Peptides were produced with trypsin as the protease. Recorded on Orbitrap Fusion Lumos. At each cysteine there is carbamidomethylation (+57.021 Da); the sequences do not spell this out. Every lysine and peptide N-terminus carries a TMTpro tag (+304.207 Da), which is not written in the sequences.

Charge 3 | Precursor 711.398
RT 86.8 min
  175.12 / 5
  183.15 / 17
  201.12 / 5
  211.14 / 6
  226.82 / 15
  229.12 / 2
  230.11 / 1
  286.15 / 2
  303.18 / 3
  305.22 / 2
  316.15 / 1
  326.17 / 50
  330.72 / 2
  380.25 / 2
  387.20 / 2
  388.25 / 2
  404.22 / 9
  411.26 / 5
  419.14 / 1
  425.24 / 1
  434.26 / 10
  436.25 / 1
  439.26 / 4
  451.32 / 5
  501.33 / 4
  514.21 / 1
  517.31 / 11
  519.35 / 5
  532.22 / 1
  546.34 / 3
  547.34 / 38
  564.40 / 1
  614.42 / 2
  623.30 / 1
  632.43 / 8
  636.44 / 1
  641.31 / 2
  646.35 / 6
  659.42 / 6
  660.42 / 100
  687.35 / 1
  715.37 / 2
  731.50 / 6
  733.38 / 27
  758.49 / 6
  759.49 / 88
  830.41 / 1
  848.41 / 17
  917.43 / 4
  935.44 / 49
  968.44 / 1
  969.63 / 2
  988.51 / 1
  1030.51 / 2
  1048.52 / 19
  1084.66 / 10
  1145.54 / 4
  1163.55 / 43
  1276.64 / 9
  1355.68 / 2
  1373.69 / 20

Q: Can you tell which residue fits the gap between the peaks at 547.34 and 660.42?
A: Gap of 113.08 observed, consistent with residue mass 113.08 for leucine or isoleucine (L/I).

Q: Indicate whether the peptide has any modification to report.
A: Yes. What should be reported: formylation on T1.

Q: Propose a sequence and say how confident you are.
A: T(fo)ILVPIDISDSELTQR
Estimated confidence: high

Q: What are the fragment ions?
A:
- 175.12: y1
- 183.15: int PI-CO
- 201.12: int IS
- 211.14: int PI
- 229.12: int ID
- 230.11: int TQ
- 286.15: y2-NH3
- 303.18: y2
- 305.22: whole tag
- 316.15: int DIS
- 326.17: int PID
- 387.20: y3-NH3
- 404.22: y3
- 419.14: int SDSE
- 425.24: int VPID
- 434.26: b1
- 439.26: int PIDI
- 517.31: y4
- 519.35: a2
- 547.34: b2
- 632.43: a3
- 641.31: int PIDISD
- 646.35: y5
- 660.42: b3
- 687.35: y12++
- 715.37: y6-H2O
- 731.50: a4
- 733.38: y6
- 759.49: b4
- 830.41: y7-H2O
- 848.41: y7
- 917.43: y8-H2O
- 935.44: y8
- 969.63: b6
- 1030.51: y9-H2O
- 1048.52: y9
- 1084.66: b7
- 1145.54: y10-H2O
- 1163.55: y10
- 1276.64: y11
- 1355.68: y12-H2O
- 1373.69: y12

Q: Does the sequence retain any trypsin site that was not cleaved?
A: No.

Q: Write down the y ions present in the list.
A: y1, y2, y3, y4, y5, y6, y7, y8, y9, y10, y11 and y12.

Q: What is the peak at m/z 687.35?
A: The identity of the m/z 687.35 peak is y12++: the last 12 residues (PIDISDSELTQR), charge 2+.